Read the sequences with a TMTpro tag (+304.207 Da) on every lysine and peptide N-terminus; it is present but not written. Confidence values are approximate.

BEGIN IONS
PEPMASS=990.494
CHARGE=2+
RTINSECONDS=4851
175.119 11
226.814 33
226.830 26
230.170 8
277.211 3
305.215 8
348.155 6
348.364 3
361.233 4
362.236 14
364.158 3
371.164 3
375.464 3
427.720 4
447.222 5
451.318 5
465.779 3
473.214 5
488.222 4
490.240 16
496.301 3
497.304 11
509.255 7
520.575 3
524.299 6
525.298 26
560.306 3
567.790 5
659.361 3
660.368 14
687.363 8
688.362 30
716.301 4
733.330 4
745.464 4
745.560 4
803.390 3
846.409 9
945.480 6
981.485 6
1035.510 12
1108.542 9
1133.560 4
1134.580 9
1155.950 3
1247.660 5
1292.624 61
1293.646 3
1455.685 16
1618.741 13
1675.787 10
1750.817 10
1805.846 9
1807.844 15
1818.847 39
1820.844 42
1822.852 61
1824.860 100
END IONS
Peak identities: 175.12 is y1; 305.22 is cleaved tag; 348.16 is int. YPS; 362.24 is b1; 447.22 is int. PSYV; 473.21 is y3-NH3; 490.24 is y3; 497.30 is a2; 525.30 is b2; 560.31 is int. PSYVL; 660.37 is a3; 688.36 is b3; 716.30 is y5-NH3; 733.33 is y5; 846.41 is y6; 945.48 is y7; 981.49 is p-H2O²⁺; 1035.51 is b6; 1108.54 is y8; 1134.58 is b7; 1247.66 is b8; 1292.62 is y10; 1455.69 is y11; 1618.74 is y12
Matches: {"GYYPSYVLNEWER": "99%"}
Theoretical neutral mass: 1978.9750 Da
Intensity explained: 41%
Backbone bonds with an ion: 9 of 12
Order not fixed by the main ion series: P4-S5, N9-E10, W11-E12

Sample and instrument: The digest was prepared with trypsin. These spectra were measured on Orbitrap Fusion Lumos.